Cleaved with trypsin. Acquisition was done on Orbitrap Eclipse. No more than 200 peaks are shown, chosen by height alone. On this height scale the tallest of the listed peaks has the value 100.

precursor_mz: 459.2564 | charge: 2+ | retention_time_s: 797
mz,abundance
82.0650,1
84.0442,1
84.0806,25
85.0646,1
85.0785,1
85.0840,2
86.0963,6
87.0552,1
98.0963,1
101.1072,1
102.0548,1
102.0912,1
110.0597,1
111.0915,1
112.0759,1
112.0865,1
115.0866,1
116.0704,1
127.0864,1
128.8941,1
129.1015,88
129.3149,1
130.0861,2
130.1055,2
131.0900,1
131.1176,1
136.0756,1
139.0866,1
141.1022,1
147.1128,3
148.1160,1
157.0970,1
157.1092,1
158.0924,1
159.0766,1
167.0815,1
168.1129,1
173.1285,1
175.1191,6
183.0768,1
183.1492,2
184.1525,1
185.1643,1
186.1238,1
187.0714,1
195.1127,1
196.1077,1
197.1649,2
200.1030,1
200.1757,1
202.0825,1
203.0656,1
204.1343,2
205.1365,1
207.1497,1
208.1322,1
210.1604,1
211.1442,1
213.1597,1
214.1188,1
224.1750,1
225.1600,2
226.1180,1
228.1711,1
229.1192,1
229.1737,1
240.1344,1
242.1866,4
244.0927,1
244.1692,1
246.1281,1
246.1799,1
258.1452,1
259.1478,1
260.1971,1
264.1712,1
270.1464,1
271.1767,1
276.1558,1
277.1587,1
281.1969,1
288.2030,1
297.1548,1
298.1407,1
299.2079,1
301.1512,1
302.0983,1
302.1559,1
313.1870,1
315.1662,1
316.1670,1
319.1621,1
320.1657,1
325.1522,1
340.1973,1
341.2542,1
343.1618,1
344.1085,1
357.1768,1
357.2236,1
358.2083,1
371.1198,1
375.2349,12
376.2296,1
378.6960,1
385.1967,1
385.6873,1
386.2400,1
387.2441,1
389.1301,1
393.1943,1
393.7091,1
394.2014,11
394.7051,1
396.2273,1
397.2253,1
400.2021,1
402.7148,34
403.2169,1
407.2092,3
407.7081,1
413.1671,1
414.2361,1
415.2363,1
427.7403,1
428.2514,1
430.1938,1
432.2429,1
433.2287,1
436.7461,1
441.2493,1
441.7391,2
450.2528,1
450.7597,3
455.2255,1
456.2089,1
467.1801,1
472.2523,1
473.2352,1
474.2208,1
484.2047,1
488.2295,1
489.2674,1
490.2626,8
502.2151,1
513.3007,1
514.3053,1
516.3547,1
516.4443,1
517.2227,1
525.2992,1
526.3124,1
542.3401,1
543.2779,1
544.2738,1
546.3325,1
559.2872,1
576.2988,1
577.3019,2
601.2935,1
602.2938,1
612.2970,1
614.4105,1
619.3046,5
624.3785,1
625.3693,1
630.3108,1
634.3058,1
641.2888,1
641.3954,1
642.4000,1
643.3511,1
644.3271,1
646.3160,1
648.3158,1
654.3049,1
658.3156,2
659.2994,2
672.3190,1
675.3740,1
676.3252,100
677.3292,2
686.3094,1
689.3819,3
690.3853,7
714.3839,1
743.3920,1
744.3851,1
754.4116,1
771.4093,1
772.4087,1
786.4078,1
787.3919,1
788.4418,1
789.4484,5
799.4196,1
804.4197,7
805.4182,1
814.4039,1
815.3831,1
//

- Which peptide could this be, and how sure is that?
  {"LKGEDSIR": 0.99}

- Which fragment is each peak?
  175.1191 → y1
288.2030 → y2
375.2349 → y3
490.2626 → y4
619.3046 → y5
676.3252 → y6
804.4197 → y7
402.7148 → y7++
242.1866 → b2
299.2079 → b3
428.2514 → b4
543.2779 → b5
630.3108 → b6
743.3920 → b7
157.1092 → y1-H2O
158.0924 → y1-NH3
271.1767 → y2-NH3
357.2236 → y3-H2O
358.2083 → y3-NH3
472.2523 → y4-H2O
473.2352 → y4-NH3
601.2935 → y5-H2O
301.1512 → y5-H2O++
658.3156 → y6-H2O
659.2994 → y6-NH3
786.4078 → y7-H2O
787.3919 → y7-NH3
393.7091 → y7-H2O++
394.2014 → y7-NH3++
224.1750 → b2-H2O
225.1600 → b2-NH3
281.1969 → b3-H2O
612.2970 → b6-H2O
450.2528 → parent-H2O++
159.0766 → internal GE-CO
186.1238 → internal KG
187.0714 → internal GE
203.0656 → internal DS
297.1548 → internal KGE-H2O
302.0983 → internal GED
315.1662 → internal KGE
389.1301 → internal GEDS
430.1938 → internal KGED
84.0442 → imm. E-H2O
84.0806 → imm. K-NH3
86.0963 → imm. L/I
101.1072 → imm. K
102.0548 → imm. E
112.0865 → imm. R-NH3
85.0840 → imm. K-NH3 isotope
316.1670 → internal KGE isotope
394.7051 → y7-NH3++ isotope
403.2169 → y7++ isotope
602.2938 → y5-H2O isotope
677.3292 → y6 isotope
805.4182 → y7 isotope
Likely also present: KVLSNVEK, 2+, precursor 458.78. Ions: y1 147.1128, b2 228.1711, y2 276.1558, b3 341.2542, y4 489.2674, y5 576.2988, b6 641.3954, y6 689.3819